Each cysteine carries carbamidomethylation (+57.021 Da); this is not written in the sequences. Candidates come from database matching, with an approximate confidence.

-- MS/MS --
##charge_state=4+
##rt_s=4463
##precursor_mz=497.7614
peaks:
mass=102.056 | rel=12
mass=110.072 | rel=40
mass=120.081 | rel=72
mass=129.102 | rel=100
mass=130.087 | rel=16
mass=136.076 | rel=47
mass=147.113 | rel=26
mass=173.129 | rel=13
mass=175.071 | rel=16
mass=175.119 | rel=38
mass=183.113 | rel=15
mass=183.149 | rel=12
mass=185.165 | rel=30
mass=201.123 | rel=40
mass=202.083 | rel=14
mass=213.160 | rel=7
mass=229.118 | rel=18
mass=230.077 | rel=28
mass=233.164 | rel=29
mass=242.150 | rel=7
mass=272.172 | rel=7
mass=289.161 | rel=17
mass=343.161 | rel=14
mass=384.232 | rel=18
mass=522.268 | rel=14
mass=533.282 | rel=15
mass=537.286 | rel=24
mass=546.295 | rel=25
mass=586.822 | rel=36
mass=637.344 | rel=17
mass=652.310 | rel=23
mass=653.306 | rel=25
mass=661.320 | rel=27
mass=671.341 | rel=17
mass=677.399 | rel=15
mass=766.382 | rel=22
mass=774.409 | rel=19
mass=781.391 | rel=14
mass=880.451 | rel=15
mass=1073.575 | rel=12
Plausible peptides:
* NDIVNM[Oxidation]LVGNKIDKENR	99%
Modified residues: oxidation on M6
Formula: C82H142N26O29S
Share of listed intensity explained: 28%
Cleavages seen: 9 of 16
Protein match: Ras-related protein Rab-18 (RAB18, Q9NP72)
Position in protein: 113-129
Taxon: Homo sapiens
Observed mass: 1987.016 Da
Order not fixed by the main ion series: N1-D2, V4-L7, G9-K11, K14-E15
Assignments: 102.06 (imm E), 175.12 (y1), 202.08 (a2), 230.08 (b2), 289.16 (y2), 343.16 (b3), 537.29 (y9^2), 546.30 (y4), 586.82 (y10^2), 661.32 (y5), 774.41 (y6), 1073.58 (y9)

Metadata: Origin (species): Homo sapiens. Sample conditions: material: primary fibroblasts; treatment: interleukin 1-beta; extract: cytoplasmic fraction; method: Q Exactive, data-dependent, label-free. Cleavage enzyme: trypsin. The peptide ions were fragmented by HCD.